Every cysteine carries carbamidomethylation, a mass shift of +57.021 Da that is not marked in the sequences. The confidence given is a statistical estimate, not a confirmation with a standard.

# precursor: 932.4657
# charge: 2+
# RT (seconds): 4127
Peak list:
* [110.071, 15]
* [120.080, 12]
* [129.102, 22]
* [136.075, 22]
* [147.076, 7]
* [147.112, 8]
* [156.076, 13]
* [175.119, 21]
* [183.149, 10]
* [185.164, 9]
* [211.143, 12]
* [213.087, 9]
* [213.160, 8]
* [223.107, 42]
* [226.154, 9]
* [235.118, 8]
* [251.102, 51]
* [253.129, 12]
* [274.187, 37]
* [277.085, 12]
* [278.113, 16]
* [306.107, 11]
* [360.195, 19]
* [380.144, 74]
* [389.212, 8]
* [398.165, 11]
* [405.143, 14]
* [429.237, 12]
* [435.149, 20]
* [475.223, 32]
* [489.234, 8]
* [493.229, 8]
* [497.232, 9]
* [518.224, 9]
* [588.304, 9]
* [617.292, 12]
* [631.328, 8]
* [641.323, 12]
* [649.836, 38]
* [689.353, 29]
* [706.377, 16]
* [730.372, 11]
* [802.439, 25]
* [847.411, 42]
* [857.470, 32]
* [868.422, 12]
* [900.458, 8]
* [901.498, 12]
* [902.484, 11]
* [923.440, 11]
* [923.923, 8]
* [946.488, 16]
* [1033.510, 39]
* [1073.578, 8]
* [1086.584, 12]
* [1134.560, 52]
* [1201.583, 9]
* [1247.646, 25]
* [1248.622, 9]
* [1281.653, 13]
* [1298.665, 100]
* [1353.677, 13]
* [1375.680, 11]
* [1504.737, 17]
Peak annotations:
  175.119 y1 +R
  274.187 y2 +V
  389.212 y3 +D
  631.328 y5 +EL
  847.411 y7 +SE
  946.488 y8 +V
  1033.510 y9 +S
  1134.560 y10 +T
  1247.646 y11 +L
  1375.680 y12 +Q
  1504.737 y13 +E
  213.160 b2 +VL
  360.195 b3 +M(+15.99)
  489.234 b4 +E
  617.292 b5 +Q
  730.372 b6 +L
  900.458 b8-H2O
  185.164 a2
  405.143 M(+15.99)EQ internal
  518.224 LM(+15.99)EQ internal
Peptide matches:
  VLM(+15.99)EQLTSVSEELDVR - 0.90
Chemical formula: C78H134N20O30S
Calculated mass: 1862.9295 Da
Error: -6.8 ppm
Matched intensity: 31%
Source protein: Unconventional myosin-Va (MYO5A, Q9Y4I1)
Protein's organism: Homo sapiens
Measured neutral mass: 1862.917 Da
Order taken from the database: V1-L2, S10-E11, E12-L13

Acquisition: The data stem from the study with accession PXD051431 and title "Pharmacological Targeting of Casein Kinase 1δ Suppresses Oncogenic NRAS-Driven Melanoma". The material is from Homo sapiens. Proteins were subjected to digestion with trypsin. Instrument used: Q Exactive. Fragmentation used: HCD.